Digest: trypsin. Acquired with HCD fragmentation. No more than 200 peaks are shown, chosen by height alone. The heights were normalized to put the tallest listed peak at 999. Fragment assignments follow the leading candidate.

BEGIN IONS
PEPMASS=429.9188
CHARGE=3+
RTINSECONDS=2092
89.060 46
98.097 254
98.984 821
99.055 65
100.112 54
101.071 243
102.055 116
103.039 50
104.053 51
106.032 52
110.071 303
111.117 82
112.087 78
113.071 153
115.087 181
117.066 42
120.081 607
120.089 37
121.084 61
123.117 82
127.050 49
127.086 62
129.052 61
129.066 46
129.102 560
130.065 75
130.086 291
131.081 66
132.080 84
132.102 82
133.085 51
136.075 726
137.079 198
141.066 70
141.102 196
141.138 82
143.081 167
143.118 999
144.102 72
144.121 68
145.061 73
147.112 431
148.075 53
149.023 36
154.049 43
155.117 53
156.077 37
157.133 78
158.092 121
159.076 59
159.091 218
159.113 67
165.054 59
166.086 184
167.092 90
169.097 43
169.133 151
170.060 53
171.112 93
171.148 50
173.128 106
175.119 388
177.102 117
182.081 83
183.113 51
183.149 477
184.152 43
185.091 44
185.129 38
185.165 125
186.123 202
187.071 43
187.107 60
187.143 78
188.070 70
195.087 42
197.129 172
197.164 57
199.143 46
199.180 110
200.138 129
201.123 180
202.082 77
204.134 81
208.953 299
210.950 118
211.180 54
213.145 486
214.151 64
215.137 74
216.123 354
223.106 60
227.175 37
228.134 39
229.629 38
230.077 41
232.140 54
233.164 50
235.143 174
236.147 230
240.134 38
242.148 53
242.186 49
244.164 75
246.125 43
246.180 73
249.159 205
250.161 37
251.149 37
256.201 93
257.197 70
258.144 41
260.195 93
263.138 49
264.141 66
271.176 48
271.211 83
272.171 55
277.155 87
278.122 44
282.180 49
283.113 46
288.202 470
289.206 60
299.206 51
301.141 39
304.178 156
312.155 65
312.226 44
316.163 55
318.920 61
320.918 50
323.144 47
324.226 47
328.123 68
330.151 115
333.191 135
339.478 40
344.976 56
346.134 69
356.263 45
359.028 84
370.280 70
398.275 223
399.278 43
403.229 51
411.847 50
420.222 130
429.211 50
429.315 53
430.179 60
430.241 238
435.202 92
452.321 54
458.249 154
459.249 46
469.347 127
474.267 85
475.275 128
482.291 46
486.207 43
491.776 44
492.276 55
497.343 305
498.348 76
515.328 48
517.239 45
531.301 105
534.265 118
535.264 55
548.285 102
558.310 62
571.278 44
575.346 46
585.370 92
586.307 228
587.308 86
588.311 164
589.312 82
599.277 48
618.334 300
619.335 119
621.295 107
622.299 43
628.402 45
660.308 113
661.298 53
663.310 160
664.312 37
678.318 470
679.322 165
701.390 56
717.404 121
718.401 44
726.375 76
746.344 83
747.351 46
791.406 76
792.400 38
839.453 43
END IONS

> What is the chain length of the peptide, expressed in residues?
Residue count: 11.

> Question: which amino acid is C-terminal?
K, that is, lysine.

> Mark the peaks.
y1 +K 147.112; y2 +W 333.191; y3 +S 420.222; y4 +N 534.265; y5 +S 621.295; y6 +G 678.318; y7 +L 791.406; b1 +(+57.02)-K 186.123; b2 +I 299.206; b3 +V 398.275; b4 +V 497.343; y1-H2O 129.102; y1-NH3 130.086; y2-NH3 316.163; y4-NH3 517.239; y6-H2O 660.308; y6-NH3 661.298; b2-NH3 282.180; b2-H2O²⁺ 141.102; a2 271.211; a3 370.280; a4 469.347; imm. W 159.091; b3+i 399.278; b4+i 498.348; y4+i 535.264; y5+i 622.299; y6+i 679.322

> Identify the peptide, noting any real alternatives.
#1 (+57.02)-KIVVLGSNSWK [probable]

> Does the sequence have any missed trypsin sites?
After K1; 1 in total.

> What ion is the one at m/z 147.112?
mz=147.112; ion=y1; description=the last residue (K), charge 1+

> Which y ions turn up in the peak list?
y1, y2, y3, y4, y5, y6 and y7.